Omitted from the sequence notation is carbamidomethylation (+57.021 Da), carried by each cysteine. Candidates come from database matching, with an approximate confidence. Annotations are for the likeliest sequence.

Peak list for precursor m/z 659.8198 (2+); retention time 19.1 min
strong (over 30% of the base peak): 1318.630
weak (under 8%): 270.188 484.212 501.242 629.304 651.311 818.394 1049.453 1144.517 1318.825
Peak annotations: 501.24: y4+; 629.30: y5+ +Q; 1049.45: y8+ +PCY; 270.19: b2+ +RI; 818.39: b6+; 1144.52: b9+ +PND; 484.21: y4-NH3+; 651.31: p-NH3++; 1318.63: p+
Putative peptide: RIPCYQPNDR [90%]
PTMs: only the fixed ones | Formula: C55H87N19O17S | Monoisotopic mass: 1317.6248 Da | Error: +0.2 ppm | Organism: Caulobacter vibrioides

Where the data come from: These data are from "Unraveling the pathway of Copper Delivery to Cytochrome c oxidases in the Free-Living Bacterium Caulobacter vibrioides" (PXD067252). Organism of origin: Caulobacter vibrioides NA1000. Digested with trypsin. Instrument of acquisition: timsTOF Pro.